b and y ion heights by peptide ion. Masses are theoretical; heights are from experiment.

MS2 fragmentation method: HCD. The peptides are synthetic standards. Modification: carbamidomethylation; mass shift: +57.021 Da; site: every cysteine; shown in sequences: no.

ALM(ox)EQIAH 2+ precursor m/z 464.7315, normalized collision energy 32
156.077 100 y1
185.128 44 b2
227.114 61 y2
332.164 16 b3
340.198 27 y3
372.671 15 y6²⁺
429.213 11 y7²⁺
468.257 18 y4
589.265 13 b5
597.299 51 y5
744.334 66 y6

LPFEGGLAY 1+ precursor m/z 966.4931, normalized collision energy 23
211.144 4 b2
358.213 4 b3
480.245 2 y5
487.255 27 b4
544.277 12 b5
601.298 31 b6
609.288 11 y6
714.382 83 b7
756.356 8 y7
785.419 100 b8
853.409 16 y8

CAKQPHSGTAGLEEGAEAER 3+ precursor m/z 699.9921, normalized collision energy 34
175.119 44 y1
232.075 25 b2
361.674 11 b6²⁺
375.199 30 y3
405.190 19 b7²⁺
433.701 18 b8²⁺
484.224 24 b9²⁺
488.229 25 b4
504.241 17 y4
548.254 46 b11²⁺
575.278 12 y5
604.796 15 b12²⁺
632.300 99 y6
757.348 13 y15²⁺
761.342 98 y7
762.349 27 b15²⁺
890.385 100 y8
933.951 11 y18²⁺
1003.469 22 y9
1060.491 61 y10
1095.500 14 b11
1131.528 25 y11
1208.584 13 b12
1289.597 15 y13
1376.629 31 y14

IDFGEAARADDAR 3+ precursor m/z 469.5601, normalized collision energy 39
175.119 15 y1
229.118 8 b2
246.156 100 y2
361.183 8 y3
423.215 4 y8²⁺
476.210 1 y4
516.247 5 y10²⁺
547.247 3 y5
589.781 10 y11²⁺
647.295 6 y12²⁺

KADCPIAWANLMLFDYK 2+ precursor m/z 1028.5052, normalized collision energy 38
147.113 53 y1
200.139 18 b2
310.176 100 y2
315.166 26 b3
425.203 36 y3
471.729 5 b8²⁺
475.197 22 b4
507.247 17 b9²⁺
564.269 10 b10²⁺
572.271 46 y4
620.811 16 b11²⁺
685.356 48 y5
686.342 6 y11²⁺
756.371 37 b7
816.396 29 y6
929.480 9 y7
942.450 16 b8
1013.487 21 b9
1043.523 12 y8
1114.560 15 y9
1127.530 30 b10
1240.614 14 b11
1300.639 16 y10
1371.677 14 y11

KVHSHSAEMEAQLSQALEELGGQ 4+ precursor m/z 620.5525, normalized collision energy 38
147.076 65 y1
204.098 18 y2
226.122 3 b6³⁺
228.171 5 b2
261.119 12 y3
365.230 6 b3
374.203 13 y4
438.720 27 b8²⁺
445.875 5 b12³⁺
483.570 6 b13³⁺
504.240 29 b9²⁺
512.581 10 b14³⁺
568.761 77 b10²⁺
578.946 14 b16³⁺
589.320 11 b5
604.280 68 b11²⁺
668.309 100 b12²⁺
724.851 35 b13²⁺
747.390 9 b7
759.371 25 b21³⁺
768.367 19 b14²⁺
832.396 21 b15²⁺
867.915 44 b16²⁺
876.432 19 b8
924.457 6 b17²⁺
1007.473 11 b9
1136.515 9 b10
1207.552 11 b11
1335.611 7 b12

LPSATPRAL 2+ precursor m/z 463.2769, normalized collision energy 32
211.144 8 b2
298.176 2 b3
397.730 8 b8²⁺
406.735 67 y8²⁺
456.293 20 y4
557.341 15 y5
628.378 34 y6
715.410 100 y7
794.452 2 b8
812.462 23 y8

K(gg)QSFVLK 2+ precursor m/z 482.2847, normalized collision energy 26
147.113 100 y1
260.197 51 y2
359.265 9 y3
371.204 15 b2
409.232 1 b6²⁺
458.236 6 b3
506.334 8 y4
593.366 73 y5
605.304 11 b4
704.373 42 b5
721.424 25 y6
817.457 28 b6

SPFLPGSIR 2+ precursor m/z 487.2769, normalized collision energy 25
185.092 10 b2
265.158 9 y5²⁺
332.160 36 b3
432.257 2 y4
443.761 15 y8²⁺
445.245 20 b4
529.309 100 y5
642.393 13 y6
789.462 15 y7

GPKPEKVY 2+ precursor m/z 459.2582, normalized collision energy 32
155.081 80 b2
182.081 100 y1
281.150 28 y2
283.176 39 b3
319.187 12 b6²⁺
368.721 73 b7²⁺
380.229 10 b4
409.245 23 y3
509.272 40 b5
538.287 6 y4
635.340 60 y5
637.367 62 b6
736.435 28 b7
763.435 25 y6

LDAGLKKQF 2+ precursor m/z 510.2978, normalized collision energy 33
166.086 20 y1
229.118 91 b2
294.145 11 y2
300.155 8 b3
332.213 4 y5²⁺
357.177 19 b4
360.724 22 y6²⁺
396.242 100 y7²⁺
422.240 32 y3
427.758 9 b8²⁺
453.756 58 y8²⁺
470.261 7 b5
550.335 34 y4
663.419 11 y5
720.440 33 y6
726.451 13 b7
791.477 43 y7
854.509 4 b8
906.504 34 y8

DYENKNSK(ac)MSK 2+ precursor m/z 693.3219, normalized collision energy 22
147.113 7 y1
234.145 20 y2
279.098 16 b2
365.185 12 y3
408.140 10 b3
489.755 31 y8²⁺
522.183 5 b4
535.291 3 y4
554.277 36 y9²⁺
620.269 2 b10²⁺
622.323 8 y5
635.808 100 y10²⁺
650.278 6 b5
736.366 29 y6
764.321 3 b6
851.353 3 b7
864.461 9 y7
978.504 15 y8
1021.458 7 b8
1107.546 6 y9
1152.499 9 b9
1239.531 6 b10